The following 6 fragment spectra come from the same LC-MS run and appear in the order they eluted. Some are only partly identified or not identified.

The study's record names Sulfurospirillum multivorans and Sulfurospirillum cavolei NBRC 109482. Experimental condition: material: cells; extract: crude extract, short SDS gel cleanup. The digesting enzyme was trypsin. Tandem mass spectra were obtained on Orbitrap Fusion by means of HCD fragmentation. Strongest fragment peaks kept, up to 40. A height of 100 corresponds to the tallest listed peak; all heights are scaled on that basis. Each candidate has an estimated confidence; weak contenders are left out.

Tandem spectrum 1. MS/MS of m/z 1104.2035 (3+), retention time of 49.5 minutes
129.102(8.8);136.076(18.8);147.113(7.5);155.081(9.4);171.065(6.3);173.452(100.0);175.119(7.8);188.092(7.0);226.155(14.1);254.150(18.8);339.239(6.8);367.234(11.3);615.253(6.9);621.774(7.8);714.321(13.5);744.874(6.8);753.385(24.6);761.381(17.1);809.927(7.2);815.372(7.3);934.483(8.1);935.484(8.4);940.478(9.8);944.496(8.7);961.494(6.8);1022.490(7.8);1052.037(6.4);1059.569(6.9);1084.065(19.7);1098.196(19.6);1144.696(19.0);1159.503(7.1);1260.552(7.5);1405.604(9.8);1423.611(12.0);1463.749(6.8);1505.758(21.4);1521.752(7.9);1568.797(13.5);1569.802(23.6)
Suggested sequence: ANYEHVTTENTYP[Oxidation]GVLPNGYLNDKATDVAK
Est. probability: 40%
Close rivals: something unlisted, probability 60%
Matched peaks:
129.102(8.8) = y_1-H2O;136.076(18.8) = immonium Y;147.113(7.5) = y_1;155.081(9.4) = none;171.065(6.3) = none;173.452(100.0) = none;175.119(7.8) = none;188.092(7.0) = none;226.155(14.1) = none;254.150(18.8) = none;339.239(6.8) = none;367.234(11.3) = int GVLP;615.253(6.9) = b_5;621.774(7.8) = b_11-H2O++;714.321(13.5) = b_6;744.874(6.8) = y_14-NH3++;753.385(24.6) = y_14++;761.381(17.1) = none;809.927(7.2) = y_15++;815.372(7.3) = b_7;934.483(8.1) = none;935.484(8.4) = y_18-H2O++;940.478(9.8) = none;944.496(8.7) = y_18++;961.494(6.8) = y_9;1022.490(7.8) = none;1052.037(6.4) = none;1059.569(6.9) = none;1084.065(19.7) = none;1098.196(19.6) = parent-H2O+++;1144.696(19.0) = none;1159.503(7.1) = b_10;1260.552(7.5) = b_11;1405.604(9.8) = b_12-H2O;1423.611(12.0) = b_12;1463.749(6.8) = none;1505.758(21.4) = y_14;1521.752(7.9) = none;1568.797(13.5) = none;1569.802(23.6) = none

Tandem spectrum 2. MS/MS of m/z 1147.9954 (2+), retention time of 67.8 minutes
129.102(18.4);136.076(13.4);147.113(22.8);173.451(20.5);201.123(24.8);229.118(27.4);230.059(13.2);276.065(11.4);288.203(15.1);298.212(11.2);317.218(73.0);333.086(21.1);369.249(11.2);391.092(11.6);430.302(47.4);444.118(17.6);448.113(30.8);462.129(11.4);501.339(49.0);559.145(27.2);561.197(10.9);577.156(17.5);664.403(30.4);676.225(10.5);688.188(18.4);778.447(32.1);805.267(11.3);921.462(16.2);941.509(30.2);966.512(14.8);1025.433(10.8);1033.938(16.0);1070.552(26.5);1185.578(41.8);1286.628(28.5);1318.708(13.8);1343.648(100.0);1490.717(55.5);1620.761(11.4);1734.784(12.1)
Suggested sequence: VEGN[Deamidated]C[Carbamidomethyl]DEFGTDEYNYALGLK
Est. probability: 95%
Close rivals: none
Mods: deamidation on N4 and carbamidomethylation on C5 | Elemental formula: C99H143N23O38S | Error: +3.4 ppm | Matched intensity: 78% | Order not fixed by the main ion series: V1-E2, G3-C5, G18-L19
Matched peaks:
129.102(18.4) = y_1-H2O;136.076(13.4) = immonium Y;147.113(22.8) = y_1;173.451(20.5) = none;201.123(24.8) = a_2;229.118(27.4) = b_2;230.059(13.2) = none;276.065(11.4) = int N[Deamidated]C[Carbamidomethyl];288.203(15.1) = none;298.212(11.2) = none;317.218(73.0) = y_3;333.086(21.1) = int GN[Deamidated]C[Carbamidomethyl];369.249(11.2) = none;391.092(11.6) = int N[Deamidated]C[Carbamidomethyl]D;430.302(47.4) = y_4;444.118(17.6) = none;448.113(30.8) = int GN[Deamidated]C[Carbamidomethyl]D;462.129(11.4) = int EGN[Deamidated]C[Carbamidomethyl];501.339(49.0) = y_5;559.145(27.2) = none;561.197(10.9) = b_5;577.156(17.5) = none;664.403(30.4) = y_6;676.225(10.5) = b_6;688.188(18.4) = none;778.447(32.1) = y_7;805.267(11.3) = b_7;921.462(16.2) = none;941.509(30.2) = y_8;966.512(14.8) = none;1025.433(10.8) = none;1033.938(16.0) = y_18++;1070.552(26.5) = y_9;1185.578(41.8) = y_10;1286.628(28.5) = y_11;1318.708(13.8) = none;1343.648(100.0) = y_12;1490.717(55.5) = y_13;1620.761(11.4) = none;1734.784(12.1) = y_15

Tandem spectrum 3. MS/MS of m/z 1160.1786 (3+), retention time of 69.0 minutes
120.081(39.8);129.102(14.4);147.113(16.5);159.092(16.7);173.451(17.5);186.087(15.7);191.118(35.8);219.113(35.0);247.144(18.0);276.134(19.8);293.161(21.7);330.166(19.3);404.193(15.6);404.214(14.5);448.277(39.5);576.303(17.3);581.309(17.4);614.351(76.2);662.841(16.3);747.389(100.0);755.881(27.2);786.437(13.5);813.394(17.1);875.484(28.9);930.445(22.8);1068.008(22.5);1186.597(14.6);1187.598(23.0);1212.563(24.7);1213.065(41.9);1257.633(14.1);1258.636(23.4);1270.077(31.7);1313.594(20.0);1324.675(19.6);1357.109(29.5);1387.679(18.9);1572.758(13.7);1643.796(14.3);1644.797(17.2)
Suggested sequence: AFGQTNM[Oxidation]SSN[Deamidated]GTMFQSFDWYGTQKPSDSTIK
Est. probability: 95%
Close rivals: none
Mods: oxidation on M7 and deamidation on N10 | Elemental formula: C151H220N38O53S2 | Error: +0.3 ppm | Matched intensity: 66% | Order not fixed by the main ion series: A1-F2, T5-M7, G11-M13, F14-Q15, S16-F17, G21-Q23, P25-D27, S28-I30
Matched peaks:
120.081(39.8) = immonium F;129.102(14.4) = y_1-H2O;147.113(16.5) = y_1;159.092(16.7) = immonium W;173.451(17.5) = none;186.087(15.7) = int GQ;191.118(35.8) = a_2;219.113(35.0) = b_2;247.144(18.0) = none;276.134(19.8) = b_3;293.161(21.7) = none;330.166(19.3) = none;404.193(15.6) = b_4;404.214(14.5) = none;448.277(39.5) = y_4;576.303(17.3) = none;581.309(17.4) = y_11++;614.351(76.2) = none;662.841(16.3) = y_12++;747.389(100.0) = y_7;755.881(27.2) = y_13++;786.437(13.5) = none;813.394(17.1) = y_14++;875.484(28.9) = y_8;930.445(22.8) = y_16++;1068.008(22.5) = y_18++;1186.597(14.6) = none;1187.598(23.0) = none;1212.563(24.7) = y_21++;1213.065(41.9) = y_21++ 13C;1257.633(14.1) = none;1258.636(23.4) = none;1270.077(31.7) = y_22++;1313.594(20.0) = y_23++;1324.675(19.6) = y_12;1357.109(29.5) = y_24++;1387.679(18.9) = none;1572.758(13.7) = none;1643.796(14.3) = none;1644.797(17.2) = none

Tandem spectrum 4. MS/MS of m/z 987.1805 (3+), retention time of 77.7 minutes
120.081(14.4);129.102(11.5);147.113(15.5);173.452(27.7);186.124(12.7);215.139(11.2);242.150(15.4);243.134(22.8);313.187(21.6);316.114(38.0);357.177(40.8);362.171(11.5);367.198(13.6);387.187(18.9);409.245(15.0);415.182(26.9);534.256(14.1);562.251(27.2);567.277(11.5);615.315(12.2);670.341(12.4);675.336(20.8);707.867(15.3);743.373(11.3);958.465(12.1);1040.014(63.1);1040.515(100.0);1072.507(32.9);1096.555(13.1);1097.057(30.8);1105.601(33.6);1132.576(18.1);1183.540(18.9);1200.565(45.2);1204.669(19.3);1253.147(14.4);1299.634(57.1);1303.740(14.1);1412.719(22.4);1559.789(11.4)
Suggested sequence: LENVGALALPSSFEEIHSH[Oxidation]NLYLYVK
Est. probability: 15%
Close rivals: LENVGALALPSSFEEIH[Oxidation]SHNLYLYVK, probability 15%; something unlisted, probability 70%
The fragments leave the site open.
Matched peaks, assuming the first:
120.081(14.4) = immonium F;129.102(11.5) = y_1-H2O;147.113(15.5) = y_1;173.452(27.7) = none;186.124(12.7) = none;215.139(11.2) = a_2;242.150(15.4) = int GAL;243.134(22.8) = b_2;313.187(21.6) = int GALA;316.114(38.0) = none;357.177(40.8) = b_3;362.171(11.5) = none;367.198(13.6) = none;387.187(18.9) = none;409.245(15.0) = y_3;415.182(26.9) = none;534.256(14.1) = none;562.251(27.2) = none;567.277(11.5) = b_6-NH3;615.315(12.2) = none;670.341(12.4) = none;675.336(20.8) = none;707.867(15.3) = none;743.373(11.3) = none;958.465(12.1) = none;1040.014(63.1) = y_17++;1040.515(100.0) = y_17++ 13C;1072.507(32.9) = none;1096.555(13.1) = y_18++;1097.057(30.8) = y_18++ 13C;1105.601(33.6) = none;1132.576(18.1) = none;1183.540(18.9) = none;1200.565(45.2) = none;1204.669(19.3) = none;1253.147(14.4) = none;1299.634(57.1) = none;1303.740(14.1) = none;1412.719(22.4) = none;1559.789(11.4) = none

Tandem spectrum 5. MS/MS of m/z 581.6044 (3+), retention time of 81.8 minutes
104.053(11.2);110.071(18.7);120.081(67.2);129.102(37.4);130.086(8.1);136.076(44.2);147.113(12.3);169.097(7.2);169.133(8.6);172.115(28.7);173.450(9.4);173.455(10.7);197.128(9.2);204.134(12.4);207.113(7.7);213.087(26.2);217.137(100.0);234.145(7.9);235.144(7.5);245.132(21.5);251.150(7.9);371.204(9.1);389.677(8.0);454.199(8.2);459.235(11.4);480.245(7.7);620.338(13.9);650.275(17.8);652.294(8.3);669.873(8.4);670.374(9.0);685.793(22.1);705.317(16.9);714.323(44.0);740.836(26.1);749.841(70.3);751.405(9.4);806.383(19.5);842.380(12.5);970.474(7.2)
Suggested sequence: MIAPVIDELAGDFEGK with a calcium ion in place of two protons (+37.947 Da); the site is not settled
Est. probability: 40%
Close rivals: something unlisted, probability 60%
Matched peaks:
104.053(11.2) = immonium M;110.071(18.7) = none;120.081(67.2) = immonium F;129.102(37.4) = y_1-H2O;130.086(8.1) = y_1-NH3;136.076(44.2) = none;147.113(12.3) = y_1;169.097(7.2) = int AP;169.133(8.6) = int PV-CO;172.115(28.7) = none;173.450(9.4) = none;173.455(10.7) = none;197.128(9.2) = int PV;204.134(12.4) = y_2;207.113(7.7) = none;213.087(26.2) = none;217.137(100.0) = a_2;234.145(7.9) = none;235.144(7.5) = none;245.132(21.5) = b_2;251.150(7.9) = none;371.204(9.1) = none;389.677(8.0) = none;454.199(8.2) = none;459.235(11.4) = none;480.245(7.7) = y_4;620.338(13.9) = none;650.275(17.8) = none;652.294(8.3) = y_6;669.873(8.4) = none;670.374(9.0) = none;685.793(22.1) = none;705.317(16.9) = y_7-H2O;714.323(44.0) = y_13++;740.836(26.1) = y_14-H2O++;749.841(70.3) = y_14++;751.405(9.4) = none;806.383(19.5) = y_15++;842.380(12.5) = none;970.474(7.2) = none

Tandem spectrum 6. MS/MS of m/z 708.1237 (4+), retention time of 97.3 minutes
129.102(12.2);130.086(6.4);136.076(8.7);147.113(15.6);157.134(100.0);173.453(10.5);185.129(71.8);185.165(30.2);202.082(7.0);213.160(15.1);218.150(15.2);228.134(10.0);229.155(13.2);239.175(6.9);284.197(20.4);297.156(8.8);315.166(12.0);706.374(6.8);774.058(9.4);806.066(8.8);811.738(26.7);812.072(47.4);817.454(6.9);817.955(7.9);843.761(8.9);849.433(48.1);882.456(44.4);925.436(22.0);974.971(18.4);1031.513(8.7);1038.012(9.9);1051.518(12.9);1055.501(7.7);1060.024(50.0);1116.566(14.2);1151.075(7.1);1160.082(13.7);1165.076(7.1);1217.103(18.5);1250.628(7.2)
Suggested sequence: ALVLNSIGLVTALNPFIGYENSTSVAK with a calcium ion in place of two protons (+37.947 Da) (unlocalised)
Est. probability: 40%
Close rivals: something unlisted, probability 60%
Matched peaks:
129.102(12.2) = y_1-H2O;130.086(6.4) = y_1-NH3;136.076(8.7) = immonium Y;147.113(15.6) = y_1;157.134(100.0) = a_2;173.453(10.5) = none;185.129(71.8) = b_2;185.165(30.2) = int LV-CO;202.082(7.0) = int NS;213.160(15.1) = int LV;218.150(15.2) = y_2;228.134(10.0) = int LN;229.155(13.2) = none;239.175(6.9) = none;284.197(20.4) = b_3;297.156(8.8) = int LNS-H2O;315.166(12.0) = int LNS;706.374(6.8) = y_7;774.058(9.4) = none;806.066(8.8) = none;811.738(26.7) = none;812.072(47.4) = none;817.454(6.9) = none;817.955(7.9) = none;843.761(8.9) = none;849.433(48.1) = none;882.456(44.4) = none;925.436(22.0) = y_17++;974.971(18.4) = y_18++;1031.513(8.7) = y_19++;1038.012(9.9) = none;1051.518(12.9) = y_20-NH3++;1055.501(7.7) = none;1060.024(50.0) = y_20++;1116.566(14.2) = y_21++;1151.075(7.1) = y_22-H2O++;1160.082(13.7) = y_22++;1165.076(7.1) = none;1217.103(18.5) = y_23++;1250.628(7.2) = none